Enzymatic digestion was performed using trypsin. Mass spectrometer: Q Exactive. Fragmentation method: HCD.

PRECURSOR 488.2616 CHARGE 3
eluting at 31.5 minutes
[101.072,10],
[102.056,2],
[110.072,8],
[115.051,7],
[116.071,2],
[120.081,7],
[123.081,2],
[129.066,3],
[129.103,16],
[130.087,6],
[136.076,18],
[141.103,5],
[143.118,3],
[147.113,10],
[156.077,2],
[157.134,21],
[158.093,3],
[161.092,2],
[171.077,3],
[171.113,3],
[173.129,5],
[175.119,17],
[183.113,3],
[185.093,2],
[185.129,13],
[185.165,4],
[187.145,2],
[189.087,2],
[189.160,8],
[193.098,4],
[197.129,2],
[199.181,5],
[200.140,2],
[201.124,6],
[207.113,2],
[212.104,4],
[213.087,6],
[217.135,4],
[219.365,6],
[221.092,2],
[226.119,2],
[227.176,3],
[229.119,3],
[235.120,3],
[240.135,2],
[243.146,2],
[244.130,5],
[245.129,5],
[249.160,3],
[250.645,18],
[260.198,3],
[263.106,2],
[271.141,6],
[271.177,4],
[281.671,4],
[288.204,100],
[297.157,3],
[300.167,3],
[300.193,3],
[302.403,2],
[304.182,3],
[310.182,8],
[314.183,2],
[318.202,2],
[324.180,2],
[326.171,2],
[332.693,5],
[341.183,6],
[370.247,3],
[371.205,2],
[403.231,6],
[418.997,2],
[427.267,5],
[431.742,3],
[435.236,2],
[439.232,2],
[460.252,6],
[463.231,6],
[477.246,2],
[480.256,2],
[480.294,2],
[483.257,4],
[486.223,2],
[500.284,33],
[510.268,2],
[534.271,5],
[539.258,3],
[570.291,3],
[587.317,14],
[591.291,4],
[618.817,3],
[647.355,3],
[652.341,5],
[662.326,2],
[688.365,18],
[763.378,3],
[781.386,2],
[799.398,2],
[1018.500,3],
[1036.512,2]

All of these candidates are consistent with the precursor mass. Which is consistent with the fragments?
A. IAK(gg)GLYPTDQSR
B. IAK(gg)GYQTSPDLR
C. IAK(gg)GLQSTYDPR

IAK(gg)GYQTSPDLR, listed as B.

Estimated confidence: high, 99%
Peaks accounted for:
  175.119 y1
  288.204 y2
  403.231 y3
  500.284 y4
  250.645 y4(2+)
  587.317 y5
  688.365 y6
  1036.512 y9
  185.129 b2
  427.267 b3
  647.355 b5
  324.180 b5(2+)
  158.093 y1-17
  271.177 y2-17
  483.257 y4-17
  570.291 y5-17
  799.398 y7-17
  1018.500 y9-18
  157.134 a2
  161.092 int. TS-28
  171.077 int. TS-18
  185.093 int. SP
  189.087 int. TS
  193.098 int. GY-28
  201.124 int. DL-28
  213.087 int. PD
  221.092 int. GY
  229.119 int. DL
  300.167 int. K(gg)G
  314.183 int. AK(gg)
  326.171 int. PDL
  371.205 int. AK(gg)G
  463.231 int. K(gg)GY
  534.271 int. AK(gg)GY
  591.291 int. K(gg)GYQ
  101.072 imm Q
  136.076 imm Y